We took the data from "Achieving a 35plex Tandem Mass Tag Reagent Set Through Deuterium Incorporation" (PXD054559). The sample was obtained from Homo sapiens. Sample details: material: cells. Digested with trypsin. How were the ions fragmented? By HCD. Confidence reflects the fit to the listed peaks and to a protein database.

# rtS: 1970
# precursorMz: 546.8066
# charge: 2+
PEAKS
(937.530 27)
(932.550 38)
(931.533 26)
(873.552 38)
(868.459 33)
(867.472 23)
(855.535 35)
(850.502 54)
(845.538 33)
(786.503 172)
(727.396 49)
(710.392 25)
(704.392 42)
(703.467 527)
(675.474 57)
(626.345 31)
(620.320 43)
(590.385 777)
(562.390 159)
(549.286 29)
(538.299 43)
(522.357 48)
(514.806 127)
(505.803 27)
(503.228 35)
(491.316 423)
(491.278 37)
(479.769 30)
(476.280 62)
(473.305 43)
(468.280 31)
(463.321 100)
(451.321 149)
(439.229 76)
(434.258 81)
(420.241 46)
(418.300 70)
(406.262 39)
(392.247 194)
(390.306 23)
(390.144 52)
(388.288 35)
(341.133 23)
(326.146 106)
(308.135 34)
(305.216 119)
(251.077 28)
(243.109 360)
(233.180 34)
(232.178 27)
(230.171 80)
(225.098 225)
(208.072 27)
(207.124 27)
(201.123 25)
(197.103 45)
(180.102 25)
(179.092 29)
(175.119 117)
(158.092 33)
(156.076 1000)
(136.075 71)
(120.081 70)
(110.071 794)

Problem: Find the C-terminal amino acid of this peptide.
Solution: Histidine, H.

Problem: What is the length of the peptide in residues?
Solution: The peptide has 7 residues.

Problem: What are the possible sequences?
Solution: (tmtpro)-SVVLM(ox)SH
Posterior probability: 99%
Competing matches: none found

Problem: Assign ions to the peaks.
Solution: {"imm(H)": 110.071, "y1": 156.076, "y2-H2O": 225.098, "y2": 243.109, "cleaved tag": 305.216, "y3-CH4SO": 326.146, "y3": 390.144, "b1": 392.247, "y4-CH4SO": 439.229, "a2": 463.321, "b2-H2O": 473.305, "b2": 491.316, "y4": 503.228, "parent-CH4SO++": 514.806, "y5-CH4SO": 538.299, "a3": 562.390, "b3": 590.385, "a4": 675.474, "b4": 703.467, "b5-CH4SO": 786.503, "b5": 850.502, "b6": 937.530}

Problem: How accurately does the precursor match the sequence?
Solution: The deviation from the calculated m/z of 546.8058 is +1.5 ppm.

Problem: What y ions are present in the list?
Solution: y1, y2, y3 and y4.

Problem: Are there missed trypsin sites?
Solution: It has none.